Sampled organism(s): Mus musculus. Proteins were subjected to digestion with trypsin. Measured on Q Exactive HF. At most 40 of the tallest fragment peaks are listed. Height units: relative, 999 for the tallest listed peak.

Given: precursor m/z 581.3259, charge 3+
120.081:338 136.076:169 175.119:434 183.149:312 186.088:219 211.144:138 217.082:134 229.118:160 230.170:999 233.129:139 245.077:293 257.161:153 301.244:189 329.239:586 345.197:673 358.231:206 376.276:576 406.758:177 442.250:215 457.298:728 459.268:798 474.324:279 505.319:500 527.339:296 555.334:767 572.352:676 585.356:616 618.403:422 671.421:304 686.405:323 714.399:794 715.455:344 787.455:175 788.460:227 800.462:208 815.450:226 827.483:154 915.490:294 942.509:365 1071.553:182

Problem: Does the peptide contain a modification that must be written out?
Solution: Yes. Present: a TMT 6/10/11-plex tag on the N-terminus.

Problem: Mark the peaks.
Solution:
230.17  cleaved tag
459.27  y4
714.40  b4
457.30  b2
572.35  y5
585.36  b3
329.24  b1
175.12  y1
942.51  b6
686.41  a4
671.42  y6
915.49  y8
245.08  DE internal
186.09  GQ internal
800.46  y7
301.24  a1
1071.55  b7
229.12  ID internal
827.48  b5
257.16  y2-NH3
217.08  DE-CO internal

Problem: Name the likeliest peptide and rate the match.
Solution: [+229.1629]-VQQEIDEVIGQVR - secure
Probably co-isolated: [+229.1629]-DPIPYLPPLEK[+229.1629] (3+), giving y1 376.28, b2 442.25, y2 505.32, b3 555.33, y3 618.40, y4 715.46, b5 815.45